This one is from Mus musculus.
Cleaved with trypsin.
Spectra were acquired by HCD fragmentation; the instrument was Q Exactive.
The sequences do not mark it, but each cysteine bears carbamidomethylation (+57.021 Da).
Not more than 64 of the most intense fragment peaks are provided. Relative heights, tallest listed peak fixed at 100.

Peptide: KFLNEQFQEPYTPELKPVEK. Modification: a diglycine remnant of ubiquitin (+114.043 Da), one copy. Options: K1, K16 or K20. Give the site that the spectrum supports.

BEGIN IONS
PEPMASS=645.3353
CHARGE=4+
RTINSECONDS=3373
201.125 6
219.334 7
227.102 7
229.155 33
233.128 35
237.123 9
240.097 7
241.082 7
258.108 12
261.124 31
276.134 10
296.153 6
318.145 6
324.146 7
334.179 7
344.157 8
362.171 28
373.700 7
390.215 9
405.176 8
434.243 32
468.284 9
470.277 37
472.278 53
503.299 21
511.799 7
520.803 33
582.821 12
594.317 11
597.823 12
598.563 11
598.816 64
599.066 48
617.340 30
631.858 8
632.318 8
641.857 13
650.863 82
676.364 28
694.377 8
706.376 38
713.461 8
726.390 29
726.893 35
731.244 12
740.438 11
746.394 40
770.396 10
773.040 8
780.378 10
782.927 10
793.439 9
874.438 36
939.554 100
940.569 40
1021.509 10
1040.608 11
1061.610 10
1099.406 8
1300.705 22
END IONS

ion(s): y11++ at 650.863, b5 at 746.394 and y8 at 939.554 | fits: K1 | does not fit: K16. With the modification on K1 there is a fit to y4 at 472.278, y11++ at 650.863 and y8 at 939.554; with it on K20 there is not. The modification lies on K1, hence K(gg)FLNEQFQEPYTPELKPVEK.

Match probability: 99%
Assigned peaks: 939.55 y8, 650.86 y11++, 472.28 y4, 746.39 b5, 706.38 y12-H2O++, 470.28 y8++, 874.44 b6, 233.13 int. PY-CO, 520.80 y9++, 434.24 y11+++, 261.12 int. PY, 617.34 b4, 362.17 int. PYT, 1300.71 y11, 503.30 b3, 641.86 y11-H2O++, 258.11 int. EQ, 1040.61 y9, 276.13 int. QF, 1021.51 b7, 770.40 y13-H2O++, 390.22 b2, 468.28 int. PELK, 713.46 y6, 405.18 int. EQF, 227.10 int. EP, 240.10 int. EQ-H2O, 373.70 b5++, 511.80 y9-H2O++